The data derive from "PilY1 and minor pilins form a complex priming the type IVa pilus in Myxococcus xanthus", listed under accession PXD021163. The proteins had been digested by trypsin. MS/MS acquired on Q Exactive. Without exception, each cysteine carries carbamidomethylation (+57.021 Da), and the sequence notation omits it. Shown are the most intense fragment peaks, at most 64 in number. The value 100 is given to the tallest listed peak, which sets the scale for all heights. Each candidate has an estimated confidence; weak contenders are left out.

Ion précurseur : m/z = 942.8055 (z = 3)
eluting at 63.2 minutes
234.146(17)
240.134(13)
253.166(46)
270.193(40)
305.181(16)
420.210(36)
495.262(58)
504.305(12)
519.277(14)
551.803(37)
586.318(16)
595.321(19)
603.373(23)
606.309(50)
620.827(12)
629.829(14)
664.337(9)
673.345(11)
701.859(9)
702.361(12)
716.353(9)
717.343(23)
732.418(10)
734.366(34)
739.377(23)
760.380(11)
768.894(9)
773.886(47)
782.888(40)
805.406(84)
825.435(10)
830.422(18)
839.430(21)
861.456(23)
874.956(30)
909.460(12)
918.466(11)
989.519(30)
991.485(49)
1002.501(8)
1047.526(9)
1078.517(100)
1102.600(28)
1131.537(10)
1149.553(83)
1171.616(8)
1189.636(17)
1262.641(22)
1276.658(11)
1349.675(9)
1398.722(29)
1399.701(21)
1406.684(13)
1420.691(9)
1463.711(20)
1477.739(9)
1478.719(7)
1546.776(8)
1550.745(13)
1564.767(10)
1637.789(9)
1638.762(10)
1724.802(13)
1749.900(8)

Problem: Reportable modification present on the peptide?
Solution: None to report.

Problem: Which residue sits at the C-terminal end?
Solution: K, lysine.

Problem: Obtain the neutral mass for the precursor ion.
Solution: Neutral mass = 3 × (m/z − 1.00728) = 2825.395 Da.

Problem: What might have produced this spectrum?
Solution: LRPHVEEQLSSSGGSLASWAQSVDASK, almost certain, 99%

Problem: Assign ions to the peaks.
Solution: 234.146 (y2), 253.166 (b2-NH3), 270.193 (b2), 305.181 (y3), 420.210 (y4), 495.262 (b8^2), 504.305 (b4), 519.277 (y5), 551.803 (b9^2), 586.318 (b10-H2O^2), 595.321 (b10^2), 603.373 (b5), 606.309 (y6), 629.829 (b11-H2O^2), 673.345 (b12-H2O^2), 701.859 (b13-H2O^2), 702.361 (b13-H2O^2 isotope), 716.353 (y7-H2O), 717.343 (y7-NH3), 732.418 (b6), 734.366 (y7), 739.377 (b14^2), 773.886 (b15-H2O^2), 782.888 (b15^2), 805.406 (y8), 830.422 (b16-H2O^2), 839.430 (b16^2), 861.456 (b7), 874.956 (b17^2), 909.460 (b18-H2O^2), 918.466 (b18^2), 989.519 (b8), 991.485 (y9), 1002.501 (b19-H2O^2), 1078.517 (y10), 1102.600 (b9), 1131.537 (y11-H2O), 1149.553 (y11), 1171.616 (b10-H2O), 1189.636 (b10), 1262.641 (y12), 1276.658 (b11), 1349.675 (y13), 1406.684 (y14), 1463.711 (y15), 1477.739 (b14), 1546.776 (b15-H2O), 1550.745 (y16), 1564.767 (b15), 1637.789 (y17), 1724.802 (y18)

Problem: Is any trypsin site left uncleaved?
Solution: Zero.

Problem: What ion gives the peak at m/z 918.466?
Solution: Assignment for m/z 918.466: b18^2, i.e. the first 18 residues (LRPHVEEQLSSSGGSLAS), charge 2+.

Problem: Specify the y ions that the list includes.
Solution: y2, y3, y4, y5, y6, y7, y8, y9, y10, y11, y12, y13, y14, y15, y16, y17 and y18.